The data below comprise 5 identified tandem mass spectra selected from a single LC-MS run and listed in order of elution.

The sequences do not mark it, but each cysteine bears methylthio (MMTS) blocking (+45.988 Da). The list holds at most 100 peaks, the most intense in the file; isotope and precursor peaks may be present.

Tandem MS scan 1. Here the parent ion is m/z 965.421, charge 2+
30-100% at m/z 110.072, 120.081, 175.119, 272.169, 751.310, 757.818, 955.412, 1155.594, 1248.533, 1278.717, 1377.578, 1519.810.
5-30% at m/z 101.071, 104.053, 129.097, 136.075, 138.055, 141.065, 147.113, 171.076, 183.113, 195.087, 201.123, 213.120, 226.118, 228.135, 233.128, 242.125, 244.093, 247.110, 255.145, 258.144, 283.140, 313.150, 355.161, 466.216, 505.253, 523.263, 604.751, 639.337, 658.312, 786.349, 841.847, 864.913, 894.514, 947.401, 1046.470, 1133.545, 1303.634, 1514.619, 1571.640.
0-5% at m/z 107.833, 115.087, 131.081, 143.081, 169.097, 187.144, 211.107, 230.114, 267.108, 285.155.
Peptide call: EVQGHESDEFMGYFPR picked at isotope +2 (confidence 0.99)
Explained intensity: 52%
Peak assignments: 101.071 imm(Q), 104.053 imm(M), 110.072 imm(H), 120.081 imm(F), 136.075 imm(Y), 175.119 y1, 195.087 int(GH), 201.123 a2, 211.107 b2-H2O, 228.135 int(VQ), 255.145 y2-NH3, 267.108 int(HE), 272.169 y2, 285.155 int(VQG), 639.337 y5, 757.818 y12++, 841.847 y14-NH3++, 955.412 precursor-H2O++, 1046.470 y8, 1248.533 y10, 1377.578 y11, 1514.619 y12, 1571.640 y13

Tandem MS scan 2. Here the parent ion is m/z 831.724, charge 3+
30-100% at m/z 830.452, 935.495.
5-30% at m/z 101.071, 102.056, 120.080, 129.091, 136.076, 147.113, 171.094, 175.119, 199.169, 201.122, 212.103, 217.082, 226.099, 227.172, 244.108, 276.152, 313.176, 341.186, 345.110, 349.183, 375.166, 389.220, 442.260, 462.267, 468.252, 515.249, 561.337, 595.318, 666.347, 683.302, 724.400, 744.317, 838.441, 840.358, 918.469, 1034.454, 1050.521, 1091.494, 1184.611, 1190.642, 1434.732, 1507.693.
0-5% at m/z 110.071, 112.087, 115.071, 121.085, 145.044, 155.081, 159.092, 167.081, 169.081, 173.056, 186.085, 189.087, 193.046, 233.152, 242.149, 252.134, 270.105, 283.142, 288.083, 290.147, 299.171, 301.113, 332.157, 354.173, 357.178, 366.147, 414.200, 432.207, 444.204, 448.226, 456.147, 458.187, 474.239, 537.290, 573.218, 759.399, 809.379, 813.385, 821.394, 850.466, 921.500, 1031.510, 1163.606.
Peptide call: TDLNADNLQGGDDLDPNYVLSSR picked at isotope +1 (confidence 0.99)
Explained intensity: 50%
Peak assignments: 101.071 imm(Q), 112.087 imm(R-NH3), 136.076 imm(Y), 173.056 int(GD), 175.119 y1, 189.087 a2, 201.122 int(LS), 212.103 int(PN), 217.082 b2, 242.149 int(LQ), 288.083 int(GDD), 299.171 int(LNA), 301.113 int(NAD), 332.157 y3-NH3, 349.183 y3, 375.166 int(PNY), 414.200 int(DLNA), 462.267 y4, 468.252 y8++, 515.249 b5, 561.337 y5, 724.400 y6, 744.317 b7, 809.379 y15-H2O++, 838.441 y7, 918.469 y8-NH3, 935.495 y8, 1050.521 y9, 1163.606 y10, 1507.693 y14

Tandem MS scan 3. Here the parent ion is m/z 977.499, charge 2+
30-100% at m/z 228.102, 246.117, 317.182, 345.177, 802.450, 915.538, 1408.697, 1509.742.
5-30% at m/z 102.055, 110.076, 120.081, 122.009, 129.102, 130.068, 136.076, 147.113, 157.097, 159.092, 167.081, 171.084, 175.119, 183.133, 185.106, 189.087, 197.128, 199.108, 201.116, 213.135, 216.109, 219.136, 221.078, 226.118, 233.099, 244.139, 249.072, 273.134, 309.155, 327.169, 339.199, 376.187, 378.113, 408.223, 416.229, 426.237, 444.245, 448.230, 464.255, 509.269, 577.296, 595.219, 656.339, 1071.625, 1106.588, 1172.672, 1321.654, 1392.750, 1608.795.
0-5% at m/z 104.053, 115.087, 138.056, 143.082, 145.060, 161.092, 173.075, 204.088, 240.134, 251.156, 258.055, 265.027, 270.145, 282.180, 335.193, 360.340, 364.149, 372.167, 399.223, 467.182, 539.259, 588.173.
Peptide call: TSGVVTSCTGVLPQLSMVK picked at isotope +1 (confidence 0.99)
Explained intensity: 46%
Peak assignments: 104.053 imm(M), 129.102 y1-H2O, 145.060 int(SG), 147.113 y1, 157.097 int(GV), 161.092 a2, 189.087 b2, 226.118 int(PQ), 317.182 a4, 327.169 b4-H2O, 345.177 b4, 426.237 b5-H2O, 444.245 b5, 464.255 y4, 802.450 y7, 915.538 y8, 1071.625 y10, 1172.672 y11, 1408.697 y13, 1509.742 y14

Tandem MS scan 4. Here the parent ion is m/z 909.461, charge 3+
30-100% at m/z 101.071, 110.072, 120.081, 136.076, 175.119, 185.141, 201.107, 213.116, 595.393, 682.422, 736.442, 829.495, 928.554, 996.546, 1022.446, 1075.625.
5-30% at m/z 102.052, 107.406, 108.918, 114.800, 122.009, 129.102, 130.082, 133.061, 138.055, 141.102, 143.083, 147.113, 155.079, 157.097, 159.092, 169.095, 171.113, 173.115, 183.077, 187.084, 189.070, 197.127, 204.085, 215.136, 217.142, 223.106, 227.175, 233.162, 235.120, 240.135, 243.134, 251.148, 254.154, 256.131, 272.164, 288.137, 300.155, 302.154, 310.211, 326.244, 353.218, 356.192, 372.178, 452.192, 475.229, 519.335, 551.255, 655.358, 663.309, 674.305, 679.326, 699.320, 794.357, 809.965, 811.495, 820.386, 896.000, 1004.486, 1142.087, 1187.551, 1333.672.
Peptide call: ADQHVQDLDPDLSSQFVFSPPLLR picked at isotope +2 (confidence 0.99)
Explained intensity: 38%
Peak assignments: 101.071 imm(Q), 110.072 imm(H), 120.081 imm(F), 175.119 y1, 452.192 b4, 551.255 b5, 595.393 y5, 674.305 b12++, 679.326 b6, 682.422 y6, 794.357 b7, 811.495 y7-H2O, 829.495 y7, 928.554 y8, 1022.446 b9, 1075.625 y9

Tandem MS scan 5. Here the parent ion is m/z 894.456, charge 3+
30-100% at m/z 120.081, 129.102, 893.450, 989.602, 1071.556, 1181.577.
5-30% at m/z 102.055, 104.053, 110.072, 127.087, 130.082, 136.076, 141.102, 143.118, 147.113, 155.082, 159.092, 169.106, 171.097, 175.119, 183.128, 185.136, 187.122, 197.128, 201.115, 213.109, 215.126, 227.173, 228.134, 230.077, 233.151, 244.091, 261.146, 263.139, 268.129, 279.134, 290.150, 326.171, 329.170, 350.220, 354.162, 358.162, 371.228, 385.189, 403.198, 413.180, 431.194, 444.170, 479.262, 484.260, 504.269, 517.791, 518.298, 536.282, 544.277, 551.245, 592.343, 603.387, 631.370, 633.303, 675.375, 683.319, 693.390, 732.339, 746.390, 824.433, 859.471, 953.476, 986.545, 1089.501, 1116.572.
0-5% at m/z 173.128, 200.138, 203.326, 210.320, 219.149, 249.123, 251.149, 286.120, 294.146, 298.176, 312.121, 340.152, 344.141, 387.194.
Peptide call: LVHEITMELDVNDVPDLLEDELK picked at isotope +2 (confidence 0.98)
Explained intensity: 37%
Peak assignments: 102.055 imm(E), 104.053 imm(M), 110.072 imm(H), 129.102 y1-H2O, 147.113 y1, 326.171 int(PDL), 340.152 int(ELD-H2O), 350.220 b3, 358.162 int(ELD), 371.228 y3-H2O, 444.170 int(DVND), 479.262 b4, 504.269 y4, 536.282 y9++, 592.343 b5, 633.303 y5, 675.375 b6-H2O, 683.319 int(PDLLED), 693.390 b6, 746.390 y6, 824.433 b7, 859.471 y7, 953.476 b8, 1071.556 y9, 1181.577 b10

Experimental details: Organism: Gallus gallus. Spleen homogenized in SDS buffer, FASP digestion with trypsin/LysC after TCEP reduction and MMTS alkylation; nanoAcquity UPLC RP-18 160 min gradient, Q Exactive, data-dependent top-12 MS/MS, label-free quantification. The sample: strain: specific-pathogen-free White Leghorn; material: spleen; time: 4 days post-infection. The peptides come from proteins digested with trypsin. Spectra were acquired on Q Exactive.